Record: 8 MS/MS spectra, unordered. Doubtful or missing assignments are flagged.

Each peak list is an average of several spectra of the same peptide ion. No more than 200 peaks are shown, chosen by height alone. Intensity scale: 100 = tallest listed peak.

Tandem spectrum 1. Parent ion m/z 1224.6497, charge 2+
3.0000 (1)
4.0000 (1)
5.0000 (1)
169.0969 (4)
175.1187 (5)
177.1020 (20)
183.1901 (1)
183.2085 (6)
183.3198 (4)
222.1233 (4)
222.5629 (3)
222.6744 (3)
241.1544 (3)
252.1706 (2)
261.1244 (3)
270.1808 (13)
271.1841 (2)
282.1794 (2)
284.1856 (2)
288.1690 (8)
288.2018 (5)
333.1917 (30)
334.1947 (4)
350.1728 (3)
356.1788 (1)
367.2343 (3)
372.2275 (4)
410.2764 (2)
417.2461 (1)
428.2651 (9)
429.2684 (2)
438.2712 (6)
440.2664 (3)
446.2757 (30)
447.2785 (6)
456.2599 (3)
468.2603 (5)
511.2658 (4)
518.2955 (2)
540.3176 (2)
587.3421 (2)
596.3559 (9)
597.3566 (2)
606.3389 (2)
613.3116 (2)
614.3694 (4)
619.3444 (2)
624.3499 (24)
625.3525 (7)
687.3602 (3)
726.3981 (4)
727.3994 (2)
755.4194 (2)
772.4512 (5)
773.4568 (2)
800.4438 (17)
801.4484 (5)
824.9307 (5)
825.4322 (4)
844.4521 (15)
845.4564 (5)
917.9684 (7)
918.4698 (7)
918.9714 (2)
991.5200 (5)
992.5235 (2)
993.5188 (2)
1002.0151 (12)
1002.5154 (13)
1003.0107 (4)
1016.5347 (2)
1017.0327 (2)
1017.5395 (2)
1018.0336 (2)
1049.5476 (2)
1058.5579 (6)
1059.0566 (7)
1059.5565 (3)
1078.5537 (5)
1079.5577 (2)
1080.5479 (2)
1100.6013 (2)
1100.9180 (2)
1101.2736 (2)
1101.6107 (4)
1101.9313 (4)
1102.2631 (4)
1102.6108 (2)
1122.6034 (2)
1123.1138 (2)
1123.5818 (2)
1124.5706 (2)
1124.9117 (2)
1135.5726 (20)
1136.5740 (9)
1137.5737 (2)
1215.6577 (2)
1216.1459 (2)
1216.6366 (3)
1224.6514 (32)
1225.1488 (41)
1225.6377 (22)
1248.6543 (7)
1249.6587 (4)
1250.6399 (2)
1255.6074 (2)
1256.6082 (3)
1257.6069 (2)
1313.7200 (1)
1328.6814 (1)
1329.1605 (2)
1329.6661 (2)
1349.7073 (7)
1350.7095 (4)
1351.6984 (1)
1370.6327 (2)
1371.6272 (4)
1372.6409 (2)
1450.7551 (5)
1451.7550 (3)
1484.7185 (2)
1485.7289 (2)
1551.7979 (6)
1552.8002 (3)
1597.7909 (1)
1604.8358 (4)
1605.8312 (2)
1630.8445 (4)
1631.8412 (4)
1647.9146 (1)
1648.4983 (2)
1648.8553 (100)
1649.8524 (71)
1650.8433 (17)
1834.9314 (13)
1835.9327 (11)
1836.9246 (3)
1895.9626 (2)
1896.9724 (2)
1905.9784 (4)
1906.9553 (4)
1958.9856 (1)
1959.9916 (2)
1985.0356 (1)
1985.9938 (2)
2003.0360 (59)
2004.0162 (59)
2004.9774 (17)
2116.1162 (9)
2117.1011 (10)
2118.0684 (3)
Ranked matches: {"[Carbamidomethyl]-FKLPAWPTTTIGSFPQTTEIR": "probable"}
Peak identities: 1648.8553 [y15] | 1649.8524 [y15 isotope] | 2004.0162 [y18 isotope] | 2003.0360 [y18] | 1225.1488 [precursor^2+ isotope] | 1224.6514 [precursor^2+] | 446.2757 [b3] | 333.1917 [b2] | 1225.6377 [precursor^2+ 2nd isotope] | 177.1020 [a1] | 1135.5726 [y10] | 1650.8433 [y15 2nd isotope] | 800.4438 [b6] | 844.4521 [y7] | 1002.5154 [y18^2+ isotope] | 1834.9314 [y16] | 1002.0151 [y18^2+] | 1835.9327 [y16 isotope] | 2117.1011 [y19 isotope] | 428.2651 [b3-H2O] | 2116.1162 [y19] | 1136.5740 [y10 isotope] | 596.3559 [b5-H2O] | 1349.7073 [y12] | 1059.0566 [y19^2+ isotope] | 1248.6543 [y11] | 917.9684 [y16^2+] | 918.4698 [y16^2+ isotope] | 1058.5579 [y19^2+] | 447.2785 [b3 isotope] | 1551.7979 [y14] | 772.4512 [a6] | 991.5200 [y8] | 801.4484 [b6 isotope] | 288.2018 [y2] | 1450.7551 [y13] | 845.4564 [y7 isotope] | 824.9307 [y15^2+] | 1078.5537 [y9] | 175.1187 [y1] | 468.2603 [int. LPAW] | 1350.7095 [y12 isotope] | 1905.9784 [y17] | 825.4322 [y15^2+ isotope] | 1906.9553 [y17 isotope] | 334.1947 [b2 isotope] | 1249.6587 [y11 isotope] | 1631.8412 [y15-H2O isotope] | 1003.0107 [y18^2+ 2nd isotope] | 1630.8445 [y15-H2O] | 169.0969 [int. PA] | 614.3694 [b5] | 1604.8358 [b14] | 1552.8002 [y14 isotope] | 1836.9246 [y16 2nd isotope] | 1451.7550 [y13 isotope] | 1059.5565 [y19^2+ 2nd isotope] | 597.3566 [b5-H2O isotope] | 1079.5577 [y9 isotope] | 1017.0327 [b18^2+ isotope] | 1017.5395 [b18^2+ 2nd isotope] | 992.5235 [y8 isotope] | 1016.5347 [b18^2+] | 918.9714 [y16^2+ 2nd isotope] | 282.1794 [int. LPA] | 429.2684 [b3-H2O isotope] | 1605.8312 [b14 isotope] | 1137.5737 [y10 2nd isotope] | 993.5188 [y8 2nd isotope] | 410.2764 [int. KLPA] | 1985.9938 [y18-NH3] | 773.4568 [a6 isotope] | 518.2955 [y4] | 619.3444 [y5] | 1049.5476 [y19-H2O^2+] | 1122.6034 [y20^2+] | 1123.1138 [y20^2+ isotope] | 1080.5479 [y9 2nd isotope] | 1018.0336 [b18^2+ 3rd isotope] | 417.2461 [y3] | 1351.6984 [y12 2nd isotope] | 1313.7200 [b11]

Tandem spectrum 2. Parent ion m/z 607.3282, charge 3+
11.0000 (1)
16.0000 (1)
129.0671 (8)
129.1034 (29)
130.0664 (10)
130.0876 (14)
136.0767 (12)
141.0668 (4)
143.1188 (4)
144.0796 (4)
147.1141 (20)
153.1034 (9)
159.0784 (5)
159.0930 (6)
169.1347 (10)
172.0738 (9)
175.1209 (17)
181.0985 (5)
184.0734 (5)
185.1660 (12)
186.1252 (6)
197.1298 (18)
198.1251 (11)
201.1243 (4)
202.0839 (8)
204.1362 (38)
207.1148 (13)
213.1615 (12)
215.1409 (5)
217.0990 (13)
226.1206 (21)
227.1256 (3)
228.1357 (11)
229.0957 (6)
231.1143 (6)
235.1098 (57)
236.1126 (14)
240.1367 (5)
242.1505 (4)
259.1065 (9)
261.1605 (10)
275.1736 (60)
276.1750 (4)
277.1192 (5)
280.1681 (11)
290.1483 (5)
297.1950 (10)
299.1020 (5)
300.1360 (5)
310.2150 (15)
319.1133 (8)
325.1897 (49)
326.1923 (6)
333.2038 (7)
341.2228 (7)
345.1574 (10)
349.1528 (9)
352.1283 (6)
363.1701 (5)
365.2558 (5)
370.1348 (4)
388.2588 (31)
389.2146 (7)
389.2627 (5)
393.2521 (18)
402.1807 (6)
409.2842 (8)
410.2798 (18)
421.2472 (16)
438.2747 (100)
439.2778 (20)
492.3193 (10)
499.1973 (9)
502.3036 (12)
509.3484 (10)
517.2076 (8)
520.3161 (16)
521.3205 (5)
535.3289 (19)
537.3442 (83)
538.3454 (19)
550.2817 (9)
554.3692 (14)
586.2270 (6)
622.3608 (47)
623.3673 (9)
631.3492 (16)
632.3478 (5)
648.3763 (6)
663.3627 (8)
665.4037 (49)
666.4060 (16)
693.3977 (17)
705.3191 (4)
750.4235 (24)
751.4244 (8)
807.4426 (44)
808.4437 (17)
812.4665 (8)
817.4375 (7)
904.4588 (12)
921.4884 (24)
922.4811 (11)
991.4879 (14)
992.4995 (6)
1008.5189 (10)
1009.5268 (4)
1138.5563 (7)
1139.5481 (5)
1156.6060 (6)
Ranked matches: {"[Carbamidomethyl]-APVIVQFSNGGASFIAGK": "confident"}
Peak identities: 438.2747 [b4] | 537.3442 [b5] | 275.1736 [y3] | 235.1098 [int. FS] | 325.1897 [b3] | 665.4037 [b6] | 622.3608 [y6] | 807.4426 [y9] | 204.1362 [y2] | 388.2588 [y4] | 129.1034 [y1-H2O] | 750.4235 [y8] | 921.4884 [y10] | 226.1206 [b2] | 439.2778 [b4 isotope] | 147.1141 [y1] | 538.3454 [b5 isotope] | 535.3289 [y5] | 197.1298 [int. PV] | 410.2798 [a4] | 808.4437 [y9 isotope] | 693.3977 [y7] | 666.4060 [b6 isotope] | 310.2150 [int. PVI] | 130.0876 [y1-NH3] | 236.1126 [int. FS isotope] | 991.4879 [y11-NH3] | 207.1148 [int. FS-CO] | 217.0990 [int. FS-H2O] | 213.1615 [int. VI] | 185.1660 [int. VI-CO] | 904.4588 [y10-NH3] | 198.1251 [a2] | 922.4811 [y10 isotope] | 228.1357 [int. VQ] | 169.1347 [int. PV-CO] | 1008.5189 [y11] | 261.1605 [int. FI] | 345.1574 [int. QFS-H2O] | 509.3484 [a5] | 297.1950 [a3] | 623.3673 [y6 isotope] | 259.1065 [int. SNG] | 349.1528 [int. FSN] | 172.0738 [int. NG] | 202.0839 [int. SN] | 751.4244 [y8 isotope] | 812.4665 [b7] | 129.0671 [b1] | 409.2842 [int. PVIV] | 1138.5563 [y12-NH3] | 341.2228 [int. IVQ] | 648.3763 [b6-NH3] | 326.1923 [b3 isotope] | 992.4995 [y11-NH3 isotope] | 186.1252 [y2-H2O] | 229.0957 [int. NGG] | 184.0734 [int. SN-H2O] | 300.1360 [int. NGGA] | 363.1701 [int. QFS] | 1139.5481 [y12-NH3 isotope] | 389.2627 [y4 isotope] | 159.0784 [int. AS] | 242.1505 [int. IAG] | 141.0668 [int. AS-H2O] | 276.1750 [y3 isotope] | 1009.5268 [y11 isotope] | 144.0796 [int. NG-CO] | 227.1256 [b2 isotope]

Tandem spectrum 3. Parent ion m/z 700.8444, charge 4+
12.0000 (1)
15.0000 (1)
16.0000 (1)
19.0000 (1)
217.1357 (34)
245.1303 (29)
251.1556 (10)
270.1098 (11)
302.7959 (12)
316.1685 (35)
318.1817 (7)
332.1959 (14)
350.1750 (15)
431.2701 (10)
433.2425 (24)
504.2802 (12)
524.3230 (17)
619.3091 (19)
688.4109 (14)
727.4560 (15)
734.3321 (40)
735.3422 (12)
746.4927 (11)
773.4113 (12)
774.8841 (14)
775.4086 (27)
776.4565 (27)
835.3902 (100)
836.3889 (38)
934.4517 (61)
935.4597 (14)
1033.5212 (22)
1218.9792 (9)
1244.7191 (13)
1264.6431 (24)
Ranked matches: {"M[Oxidation]IAVTTTSGTGSEVTPFAVVTDDATGQK": "possible", "MIAVTTTSGTGSEVTP[Oxidation]FAVVTDDATGQK": "possible"}
These differ only in where the modification sits.
Peak identities under the best match: 835.3902 [y8] | 934.4517 [y9] | 734.3321 [y7] | 836.3889 [y8 isotope] | 316.1685 [int. PFA] | 217.1357 [int. PF-CO] | 245.1303 [int. PF] | 433.2425 [y4] | 1033.5212 [y10] | 619.3091 [y6] | 332.1959 [y3] | 935.4597 [y9 isotope] | 504.2802 [y5] | 735.3422 [y7 isotope] | 318.1817 [int. FAV]

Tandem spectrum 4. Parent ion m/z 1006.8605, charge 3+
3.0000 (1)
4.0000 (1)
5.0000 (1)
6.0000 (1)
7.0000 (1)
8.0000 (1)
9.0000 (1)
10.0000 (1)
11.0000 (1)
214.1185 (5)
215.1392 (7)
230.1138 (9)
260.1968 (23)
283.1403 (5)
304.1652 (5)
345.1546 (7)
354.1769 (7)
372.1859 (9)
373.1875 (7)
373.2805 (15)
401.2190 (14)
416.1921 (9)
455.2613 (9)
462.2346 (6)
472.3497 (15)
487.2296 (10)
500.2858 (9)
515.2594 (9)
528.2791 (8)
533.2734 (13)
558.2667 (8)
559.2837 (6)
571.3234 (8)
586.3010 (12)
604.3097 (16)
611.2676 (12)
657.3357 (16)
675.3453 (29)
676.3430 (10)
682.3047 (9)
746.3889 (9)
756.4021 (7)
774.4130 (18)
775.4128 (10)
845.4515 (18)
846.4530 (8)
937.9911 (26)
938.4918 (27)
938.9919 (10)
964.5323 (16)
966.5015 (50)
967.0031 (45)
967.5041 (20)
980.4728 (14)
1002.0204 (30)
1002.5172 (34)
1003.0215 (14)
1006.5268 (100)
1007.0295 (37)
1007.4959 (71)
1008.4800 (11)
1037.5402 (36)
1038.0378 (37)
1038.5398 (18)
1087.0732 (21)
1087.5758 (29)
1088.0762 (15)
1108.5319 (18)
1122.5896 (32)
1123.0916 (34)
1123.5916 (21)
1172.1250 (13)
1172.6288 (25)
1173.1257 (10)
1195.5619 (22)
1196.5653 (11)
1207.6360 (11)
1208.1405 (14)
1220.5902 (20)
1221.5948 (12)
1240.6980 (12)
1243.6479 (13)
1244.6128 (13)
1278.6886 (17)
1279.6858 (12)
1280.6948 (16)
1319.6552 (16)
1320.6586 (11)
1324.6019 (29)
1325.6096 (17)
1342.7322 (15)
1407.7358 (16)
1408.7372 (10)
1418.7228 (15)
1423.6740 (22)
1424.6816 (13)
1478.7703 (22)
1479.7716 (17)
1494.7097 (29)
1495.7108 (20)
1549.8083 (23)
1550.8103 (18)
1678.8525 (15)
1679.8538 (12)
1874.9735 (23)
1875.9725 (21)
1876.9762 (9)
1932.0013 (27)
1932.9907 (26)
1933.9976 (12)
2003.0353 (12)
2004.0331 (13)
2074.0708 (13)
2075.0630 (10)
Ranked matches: {"FGVSAAAAVAVAAGPVEAAEEK[Carboxymethyl]TEFDVILK": "probable"}
Peak identities: 675.3453 [b8] | 1172.6288 [y22^2+] | 260.1968 [y2] | 845.4515 [b10] | 774.4130 [b9] | 1407.7358 [y28^2+] | 604.3097 [b7] | 964.5323 [y8] | 657.3357 [b8-H2O] | 373.2805 [y3] | 472.3497 [y4] | 1243.6479 [y24^2+] | 533.2734 [b6] | 586.3010 [b7-H2O] | 775.4128 [b9 isotope] | 676.3430 [b8 isotope] | 1173.1257 [y22^2+ isotope] | 515.2594 [b6-H2O] | 230.1138 [int. SAA] | 846.4530 [b10 isotope] | 756.4021 [b9-H2O] | 462.2346 [b5] | 304.1652 [b3] | 214.1185 [int. AAA]

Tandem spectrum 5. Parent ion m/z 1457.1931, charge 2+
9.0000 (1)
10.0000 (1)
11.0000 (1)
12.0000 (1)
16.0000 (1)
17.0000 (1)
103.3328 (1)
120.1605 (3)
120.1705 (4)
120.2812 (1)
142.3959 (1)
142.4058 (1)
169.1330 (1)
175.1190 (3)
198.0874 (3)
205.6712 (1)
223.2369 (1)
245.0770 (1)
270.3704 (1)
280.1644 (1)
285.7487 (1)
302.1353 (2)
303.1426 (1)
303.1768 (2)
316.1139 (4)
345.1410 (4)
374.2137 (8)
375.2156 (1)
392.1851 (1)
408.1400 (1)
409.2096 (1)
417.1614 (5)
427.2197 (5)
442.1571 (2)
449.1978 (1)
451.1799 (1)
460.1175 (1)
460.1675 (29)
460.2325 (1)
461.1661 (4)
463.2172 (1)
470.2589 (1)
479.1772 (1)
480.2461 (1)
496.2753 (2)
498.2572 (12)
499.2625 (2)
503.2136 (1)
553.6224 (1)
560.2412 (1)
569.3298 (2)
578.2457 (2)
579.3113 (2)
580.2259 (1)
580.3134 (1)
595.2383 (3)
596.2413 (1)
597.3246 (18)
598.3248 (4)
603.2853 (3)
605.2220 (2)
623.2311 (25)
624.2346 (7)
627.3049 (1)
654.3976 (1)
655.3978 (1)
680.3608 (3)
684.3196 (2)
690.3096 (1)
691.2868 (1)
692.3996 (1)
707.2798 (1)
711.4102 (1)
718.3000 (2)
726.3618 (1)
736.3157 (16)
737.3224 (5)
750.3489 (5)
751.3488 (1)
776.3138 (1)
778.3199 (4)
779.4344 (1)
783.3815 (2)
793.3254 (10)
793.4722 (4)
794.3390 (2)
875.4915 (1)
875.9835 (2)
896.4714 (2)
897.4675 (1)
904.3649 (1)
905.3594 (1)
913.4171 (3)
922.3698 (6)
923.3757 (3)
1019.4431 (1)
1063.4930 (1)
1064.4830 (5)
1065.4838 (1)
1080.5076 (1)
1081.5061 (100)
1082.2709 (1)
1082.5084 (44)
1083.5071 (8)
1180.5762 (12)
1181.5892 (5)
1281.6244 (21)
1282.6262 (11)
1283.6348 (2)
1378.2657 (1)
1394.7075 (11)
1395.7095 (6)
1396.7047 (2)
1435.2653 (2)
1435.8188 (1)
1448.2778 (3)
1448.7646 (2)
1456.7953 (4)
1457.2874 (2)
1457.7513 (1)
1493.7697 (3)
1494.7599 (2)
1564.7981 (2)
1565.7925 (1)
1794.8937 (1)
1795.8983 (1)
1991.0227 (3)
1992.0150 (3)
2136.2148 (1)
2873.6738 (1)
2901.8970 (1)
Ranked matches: {"TAEDYLGE[Carboxy]PVTEAVITVPAYFNDAQR": "probable", "TAEDYLGEPVTE[Carboxy]AVITVPAYFNDAQR": "unlikely"}
These differ only in where the modification sits.
Peak identities under the best match: 1081.5061 [y9] | 1082.5084 [y9 isotope] | 1281.6244 [y11] | 597.3246 [int. PVTEAV] | 498.2572 [int. PVTEA] | 1180.5762 [y10] | 1394.7075 [y12] | 1282.6262 [y11 isotope] | 374.2137 [y3] | 1083.5071 [y9 2nd isotope] | 1395.7095 [y12 isotope] | 417.1614 [b4] | 1181.5892 [y10 isotope] | 427.2197 [int. PVTE] | 1064.4830 [y9-NH3] | 598.3248 [int. PVTEAV isotope] | 316.1139 [int. AED] | 913.4171 [y7] | 175.1190 [y1] | 1992.0150 [y18 isotope] | 1493.7697 [y13] | 1991.0227 [y18] | 603.2853 [y5] | 302.1353 [b3] | 1283.6348 [y11 2nd isotope] | 1494.7599 [y13 isotope] | 1396.7047 [y12 2nd isotope] | 303.1768 [y2] | 499.2625 [int. PVTEA isotope] | 479.1772 [int. AEDY] | 1795.8983 [y16 isotope] | 580.2259 [b5] | 1065.4838 [y9-NH3 isotope] | 375.2156 [y3 isotope] | 408.1400 [int. EDY] | 1063.4930 [y9-H2O] | 245.0770 [int. ED] | 1794.8937 [y16] | 392.1851 [int. DYL] | 449.1978 [int. DYLG] | 303.1426 [b3 isotope]

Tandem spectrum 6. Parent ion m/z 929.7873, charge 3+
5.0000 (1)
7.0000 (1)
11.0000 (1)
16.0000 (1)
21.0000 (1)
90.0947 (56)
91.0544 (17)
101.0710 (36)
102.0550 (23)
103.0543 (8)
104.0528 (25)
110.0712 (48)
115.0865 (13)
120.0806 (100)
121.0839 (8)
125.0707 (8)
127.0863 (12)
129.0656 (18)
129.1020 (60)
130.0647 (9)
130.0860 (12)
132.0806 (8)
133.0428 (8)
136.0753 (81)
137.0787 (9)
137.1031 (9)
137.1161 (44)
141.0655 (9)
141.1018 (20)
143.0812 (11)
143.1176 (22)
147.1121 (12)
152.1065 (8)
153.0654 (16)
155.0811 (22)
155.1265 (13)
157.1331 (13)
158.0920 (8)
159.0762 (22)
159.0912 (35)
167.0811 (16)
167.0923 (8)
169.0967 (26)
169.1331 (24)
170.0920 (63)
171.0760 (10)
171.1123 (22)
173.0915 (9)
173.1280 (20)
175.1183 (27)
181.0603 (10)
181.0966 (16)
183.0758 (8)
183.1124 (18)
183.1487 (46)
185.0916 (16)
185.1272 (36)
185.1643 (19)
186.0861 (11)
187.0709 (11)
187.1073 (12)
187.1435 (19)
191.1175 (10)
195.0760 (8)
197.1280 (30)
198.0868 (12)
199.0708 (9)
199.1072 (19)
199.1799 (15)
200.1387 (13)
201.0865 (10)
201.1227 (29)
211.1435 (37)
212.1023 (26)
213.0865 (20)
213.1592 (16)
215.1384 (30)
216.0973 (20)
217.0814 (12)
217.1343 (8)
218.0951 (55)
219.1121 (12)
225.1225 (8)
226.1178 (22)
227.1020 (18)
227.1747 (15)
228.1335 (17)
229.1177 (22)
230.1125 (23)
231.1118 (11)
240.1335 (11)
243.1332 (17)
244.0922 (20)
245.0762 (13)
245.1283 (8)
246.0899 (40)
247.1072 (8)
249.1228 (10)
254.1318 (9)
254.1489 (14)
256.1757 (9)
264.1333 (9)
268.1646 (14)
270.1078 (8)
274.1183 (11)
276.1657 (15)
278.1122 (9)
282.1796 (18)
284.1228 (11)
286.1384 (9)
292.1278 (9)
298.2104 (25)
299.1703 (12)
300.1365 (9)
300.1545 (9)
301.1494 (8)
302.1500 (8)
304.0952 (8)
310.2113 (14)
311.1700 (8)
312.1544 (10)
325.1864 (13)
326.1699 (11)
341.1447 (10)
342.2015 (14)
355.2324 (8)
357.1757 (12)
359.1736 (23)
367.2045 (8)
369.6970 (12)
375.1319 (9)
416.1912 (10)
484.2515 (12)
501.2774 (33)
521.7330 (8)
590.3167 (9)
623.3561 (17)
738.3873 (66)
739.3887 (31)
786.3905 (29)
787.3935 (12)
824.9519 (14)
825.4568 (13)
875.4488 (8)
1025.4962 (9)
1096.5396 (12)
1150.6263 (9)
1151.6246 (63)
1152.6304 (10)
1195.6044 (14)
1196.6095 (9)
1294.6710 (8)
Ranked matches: {"NMIT[Acetyl]GAAQM[Oxidation]DGAILVVAATDGPMPQTR": "possible"}
Peak identities: 218.0951 [a2] | 246.0899 [b2] | 101.0710 [imm Q] | 501.2774 [y4] | 786.3905 [y7] | 175.1183 [y1] | 104.0528 [imm M] | 359.1736 [b3] | 276.1657 [y2] | 484.2515 [y4-NH3] | 787.3935 [y7 isotope] | 158.0920 [y1-NH3]

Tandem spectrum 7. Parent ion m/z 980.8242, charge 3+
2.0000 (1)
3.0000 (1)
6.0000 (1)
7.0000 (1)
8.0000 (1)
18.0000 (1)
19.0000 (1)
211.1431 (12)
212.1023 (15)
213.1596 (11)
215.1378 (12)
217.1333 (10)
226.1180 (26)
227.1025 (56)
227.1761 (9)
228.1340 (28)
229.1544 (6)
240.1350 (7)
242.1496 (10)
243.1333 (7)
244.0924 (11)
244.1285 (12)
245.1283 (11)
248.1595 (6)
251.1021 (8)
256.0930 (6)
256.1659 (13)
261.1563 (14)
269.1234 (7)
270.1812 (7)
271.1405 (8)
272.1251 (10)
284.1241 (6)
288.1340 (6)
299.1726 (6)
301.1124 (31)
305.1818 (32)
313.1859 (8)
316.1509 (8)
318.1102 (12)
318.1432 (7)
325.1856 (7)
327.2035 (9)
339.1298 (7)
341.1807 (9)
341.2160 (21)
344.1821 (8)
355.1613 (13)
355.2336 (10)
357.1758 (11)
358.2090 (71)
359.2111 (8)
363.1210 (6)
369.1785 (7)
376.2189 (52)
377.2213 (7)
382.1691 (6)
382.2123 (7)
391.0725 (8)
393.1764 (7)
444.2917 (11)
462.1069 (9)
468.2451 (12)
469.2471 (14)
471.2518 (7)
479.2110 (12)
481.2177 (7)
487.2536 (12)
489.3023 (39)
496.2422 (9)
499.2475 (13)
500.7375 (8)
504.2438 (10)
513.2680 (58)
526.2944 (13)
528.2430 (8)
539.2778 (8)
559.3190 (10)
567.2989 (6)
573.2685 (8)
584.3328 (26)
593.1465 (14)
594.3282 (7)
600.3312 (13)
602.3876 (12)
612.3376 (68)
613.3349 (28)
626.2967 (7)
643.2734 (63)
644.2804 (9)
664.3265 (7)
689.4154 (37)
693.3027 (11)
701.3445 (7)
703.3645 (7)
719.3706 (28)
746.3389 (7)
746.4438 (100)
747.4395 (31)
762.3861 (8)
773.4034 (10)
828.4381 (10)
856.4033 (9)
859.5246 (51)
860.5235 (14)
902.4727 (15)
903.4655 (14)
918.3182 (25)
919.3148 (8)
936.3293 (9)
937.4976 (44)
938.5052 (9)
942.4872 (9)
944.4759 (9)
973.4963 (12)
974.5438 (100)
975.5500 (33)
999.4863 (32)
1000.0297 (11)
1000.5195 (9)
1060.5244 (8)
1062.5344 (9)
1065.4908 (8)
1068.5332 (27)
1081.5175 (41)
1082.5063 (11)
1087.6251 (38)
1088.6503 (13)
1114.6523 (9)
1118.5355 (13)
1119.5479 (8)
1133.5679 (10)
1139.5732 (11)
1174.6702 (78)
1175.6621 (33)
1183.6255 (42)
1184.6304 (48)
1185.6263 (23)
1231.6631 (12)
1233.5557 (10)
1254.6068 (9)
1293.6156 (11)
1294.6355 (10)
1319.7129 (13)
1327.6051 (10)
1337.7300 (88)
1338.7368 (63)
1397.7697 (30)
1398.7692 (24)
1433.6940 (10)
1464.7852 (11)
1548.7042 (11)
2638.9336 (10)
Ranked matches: {"IVQGDVPEVMADC[Dioxidation]TIYSLDIGSLLAGTK": "confident"}
Peak identities: 746.4438 [y8] | 974.5438 [y10] | 1337.7300 [y13] | 1174.6702 [y12] | 358.2090 [y4-H2O] | 612.3376 [b6] | 643.2734 [int. PEVMAD] | 1338.7368 [y13 isotope] | 513.2680 [b5] | 227.1025 [int. PE] | 376.2189 [y4] | 859.5246 [y9] | 937.4976 [b9] | 489.3023 [y5] | 1087.6251 [y11] | 689.4154 [y7] | 1175.6621 [y12 isotope] | 975.5500 [y10 isotope] | 305.1818 [y3] | 301.1124 [int. QGD] | 747.4395 [y8 isotope] | 228.1340 [int. VQ] | 613.3349 [b6 isotope] | 1068.5332 [b10] | 584.3328 [a6] | 341.2160 [b3] | 860.5235 [y9 isotope] | 1319.7129 [y13-H2O] | 318.1102 [int. MAD] | 479.2110 [int. YSLD] | 602.3876 [y6] | 215.1378 [int. TI] | 213.1596 [b2] | 1139.5732 [b11] | 272.1251 [int. GDV] | 242.1496 [int. LAG] | 355.2336 [int. LLAG] | 938.5052 [b9 isotope] | 227.1761 [int. LL] | 1254.6068 [b12] | 644.2804 [int. PEVMAD isotope] | 496.2422 [b5-NH3] | 316.1509 [int. SLD] | 528.2430 [int. PEVMA] | 251.1021 [int. YS] | 359.2111 [y4-H2O isotope] | 594.3282 [b6-H2O] | 377.2213 [y4 isotope] | 369.1785 [int. GDVP] | 248.1595 [y2]

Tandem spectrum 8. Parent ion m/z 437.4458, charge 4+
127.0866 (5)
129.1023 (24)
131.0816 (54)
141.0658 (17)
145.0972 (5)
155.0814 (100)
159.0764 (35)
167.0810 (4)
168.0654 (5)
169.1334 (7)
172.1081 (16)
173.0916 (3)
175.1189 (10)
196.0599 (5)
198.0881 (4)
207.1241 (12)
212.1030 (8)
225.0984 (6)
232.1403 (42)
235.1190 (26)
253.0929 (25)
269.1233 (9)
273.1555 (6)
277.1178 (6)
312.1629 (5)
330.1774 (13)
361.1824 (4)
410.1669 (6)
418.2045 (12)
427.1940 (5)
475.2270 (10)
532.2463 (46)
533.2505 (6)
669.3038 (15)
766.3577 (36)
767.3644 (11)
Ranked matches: {"GTAM[Oxidation]NPVDH[Acetyl]PHGGGEGR": "probable"}
Peak identities: 155.0814 [int. TA-H2O] | 131.0816 [a2] | 532.2463 [y6] | 232.1403 [y2] | 766.3577 [y8] | 159.0764 [b2] | 235.1190 [int. PH] | 141.0658 [b2-H2O] | 669.3038 [y7] | 418.2045 [y4] | 207.1241 [int. PH-CO] | 767.3644 [y8 isotope] | 475.2270 [y5] | 175.1189 [y1] | 212.1030 [b3-H2O] | 533.2505 [y6 isotope] | 145.0972 [int. TA-CO] | 427.1940 [b5-CH4SO] | 361.1824 [y3] | 173.0916 [int. TA]

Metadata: The sample originates from Escherichia coli. The fragmentation method was HCD.